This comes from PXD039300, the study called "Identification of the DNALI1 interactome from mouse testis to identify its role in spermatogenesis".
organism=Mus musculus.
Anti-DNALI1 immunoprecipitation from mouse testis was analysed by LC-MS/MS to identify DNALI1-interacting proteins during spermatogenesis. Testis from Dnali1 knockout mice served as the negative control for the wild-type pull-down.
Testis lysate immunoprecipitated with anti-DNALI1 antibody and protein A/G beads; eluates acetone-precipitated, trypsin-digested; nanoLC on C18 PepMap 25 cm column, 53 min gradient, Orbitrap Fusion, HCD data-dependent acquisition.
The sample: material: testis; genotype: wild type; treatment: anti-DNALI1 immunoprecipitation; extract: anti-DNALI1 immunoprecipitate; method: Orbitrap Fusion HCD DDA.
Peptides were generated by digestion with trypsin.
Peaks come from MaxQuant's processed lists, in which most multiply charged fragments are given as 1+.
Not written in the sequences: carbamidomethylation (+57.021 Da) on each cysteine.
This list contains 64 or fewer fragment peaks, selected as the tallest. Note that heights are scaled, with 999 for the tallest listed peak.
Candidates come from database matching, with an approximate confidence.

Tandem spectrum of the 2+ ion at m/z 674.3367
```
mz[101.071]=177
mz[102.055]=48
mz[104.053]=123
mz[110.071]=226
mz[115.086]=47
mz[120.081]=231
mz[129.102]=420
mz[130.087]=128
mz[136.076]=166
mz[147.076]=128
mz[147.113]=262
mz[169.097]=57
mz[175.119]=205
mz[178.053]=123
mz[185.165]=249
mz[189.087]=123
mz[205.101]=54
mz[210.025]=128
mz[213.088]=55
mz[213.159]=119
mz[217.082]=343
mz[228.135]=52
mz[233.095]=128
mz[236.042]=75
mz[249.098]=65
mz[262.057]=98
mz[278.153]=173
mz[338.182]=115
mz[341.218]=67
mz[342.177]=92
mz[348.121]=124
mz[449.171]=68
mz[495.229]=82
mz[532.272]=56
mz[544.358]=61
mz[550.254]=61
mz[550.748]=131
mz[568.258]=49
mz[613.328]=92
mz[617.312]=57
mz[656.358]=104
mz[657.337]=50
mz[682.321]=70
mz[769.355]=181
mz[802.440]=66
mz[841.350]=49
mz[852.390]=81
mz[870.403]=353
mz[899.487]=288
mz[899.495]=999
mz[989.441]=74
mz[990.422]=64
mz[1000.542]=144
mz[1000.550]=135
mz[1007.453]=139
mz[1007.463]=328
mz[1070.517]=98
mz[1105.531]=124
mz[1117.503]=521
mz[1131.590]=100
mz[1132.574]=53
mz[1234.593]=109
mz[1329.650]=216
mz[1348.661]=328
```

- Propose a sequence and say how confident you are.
  IVQHTSFQEMK (99%)

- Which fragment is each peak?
  101.071: immonium Q
102.055: immonium E
104.053: immonium M
110.071: immonium H
120.081: immonium F
129.102: y1-H2O
130.087: y1-NH3
147.113: y1
185.165: a2
213.159: b2
278.153: y2
341.218: b3
495.229: y8-H2O^2+
568.258: y9^2+
682.321: y5
769.355: y6
852.390: y7-H2O
870.403: y7
989.441: y8-H2O
1007.463: y8
1070.517: b9
1117.503: y9-H2O
1234.593: y10

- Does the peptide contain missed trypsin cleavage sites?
  None present.

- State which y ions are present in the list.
  y1, y2, y5, y6, y7, y8, y9 and y10.